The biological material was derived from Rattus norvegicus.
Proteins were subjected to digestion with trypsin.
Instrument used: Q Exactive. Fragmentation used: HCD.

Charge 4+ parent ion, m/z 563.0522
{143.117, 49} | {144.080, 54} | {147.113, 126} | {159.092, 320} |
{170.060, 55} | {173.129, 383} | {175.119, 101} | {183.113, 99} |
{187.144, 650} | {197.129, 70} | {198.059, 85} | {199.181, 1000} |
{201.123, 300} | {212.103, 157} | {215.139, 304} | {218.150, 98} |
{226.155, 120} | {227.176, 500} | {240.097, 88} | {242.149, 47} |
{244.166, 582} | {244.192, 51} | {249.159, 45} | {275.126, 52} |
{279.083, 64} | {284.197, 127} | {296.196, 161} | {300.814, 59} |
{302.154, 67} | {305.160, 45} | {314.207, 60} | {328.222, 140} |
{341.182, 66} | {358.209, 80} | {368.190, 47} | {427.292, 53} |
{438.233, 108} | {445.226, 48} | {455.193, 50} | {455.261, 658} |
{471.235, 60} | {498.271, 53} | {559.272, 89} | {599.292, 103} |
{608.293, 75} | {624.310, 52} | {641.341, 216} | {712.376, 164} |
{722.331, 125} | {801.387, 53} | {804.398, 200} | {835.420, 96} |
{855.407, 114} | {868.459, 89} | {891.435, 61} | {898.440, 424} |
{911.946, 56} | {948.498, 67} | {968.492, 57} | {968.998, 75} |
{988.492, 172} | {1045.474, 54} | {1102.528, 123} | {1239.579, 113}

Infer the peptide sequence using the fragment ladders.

The precursor at m/z 563.0522, charge 4+, has a neutral mass of 2248.180 Da.

y series, C-terminal residue first, counted from water plus a proton (19.018):
y1 147.113: +128.095 = K
y2 244.166: +97.053 = P
y3 358.209: +114.043 = N
y4 455.261: +97.052 = P
y5 641.341: +186.080 = W
y6 804.398: +163.057 = Y
y7 891.435: +87.037 = S
y8 988.492: +97.057 = P
y9 1102.528: +114.036 = N
y10 1239.579: +137.051 = H
From the final y ion to the whole peptide (MH+): 1009.61 = a gap, left open

The b-ion series, read from the N-terminus, with a start of 1.007 (one proton):
b2 201.123: +200.116 = maybe L/I + S, or T + V; order not shown
b3 314.207: +113.084 = L/I
b4 427.292: +113.085 = L/I

The complement of y 1239.579 lies 583.32 from b 427.292: a gap, left open

Partial sequence: <gap 200.116>LL<gap 583.32>HNPSYWPNPK. Mass does not tell L from I, so L stands for either.

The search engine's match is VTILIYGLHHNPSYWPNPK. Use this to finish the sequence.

The gap of 200.116 is VT, calculated 200.116.
The gap of 583.32 is IYGLH, calculated 583.312.
The peptide's calculated mass is 2248.179 Da.

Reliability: 0.99
Identified fragments: y1 147.113, Imm-W 159.092, a2 173.129, b2-H2O 183.113, internal TI-CO 187.144, internal TI-H2O 197.129, internal IL-CO 199.181, b2 201.123, internal NP 212.103, internal TI 215.139, y2-H2O 226.155, internal IL 227.176, y2 244.166, internal HH 275.126, b3-H2O 296.196, b3 314.207, internal TIL 328.222, y3-NH3 341.182, y3 358.209, b4 427.292, y4-NH3 438.233, y4 455.261, internal YGLH 471.235, y5-NH3 624.310, y5 641.341, y6 804.398, y14^2 855.407, y7 891.435, y15^2 911.946, y16^2 968.492, y16^2 13C 968.998, y8 988.492, y9 1102.528, y10 1239.579